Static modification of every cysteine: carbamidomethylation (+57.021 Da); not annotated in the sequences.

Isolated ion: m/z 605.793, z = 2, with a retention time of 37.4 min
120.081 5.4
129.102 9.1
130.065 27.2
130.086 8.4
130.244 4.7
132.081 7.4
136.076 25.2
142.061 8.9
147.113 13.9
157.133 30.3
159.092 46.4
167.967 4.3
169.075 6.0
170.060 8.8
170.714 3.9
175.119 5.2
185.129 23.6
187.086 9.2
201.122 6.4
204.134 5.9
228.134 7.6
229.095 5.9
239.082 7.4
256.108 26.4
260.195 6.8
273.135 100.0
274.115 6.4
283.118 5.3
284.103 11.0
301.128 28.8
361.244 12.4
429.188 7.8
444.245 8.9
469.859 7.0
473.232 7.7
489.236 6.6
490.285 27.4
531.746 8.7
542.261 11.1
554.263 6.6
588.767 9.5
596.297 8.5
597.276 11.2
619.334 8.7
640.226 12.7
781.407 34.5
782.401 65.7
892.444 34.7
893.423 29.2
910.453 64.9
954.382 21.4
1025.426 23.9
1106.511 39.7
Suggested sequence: NWQYQ(+0.98)ETIK [0.99]
Modifications: deamidation on Q5
Matched intensity: 55%
Protein's organism: Homo sapiens
Residues whose order the peaks leave open: N1-W2
Identified fragments: {"a2": 273.135, "y6": 782.401, "y7": 910.453, "W immonium": 159.092, "y7-18": 892.444, "y7-17": 893.423, "b2": 301.128, "y4": 490.285, "Y immonium": 136.076, "y1": 147.113, "y3": 361.244, "precursor-17(2+)": 597.276, "b2-17": 284.103, "y1-18": 129.102, "y5": 619.334, "y1-17": 130.086, "b3": 429.188, "y2": 260.195, "b2-18": 283.118}

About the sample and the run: The sample originates from Homo sapiens. The protease here was trypsin. MS2 fragmentation method: HCD.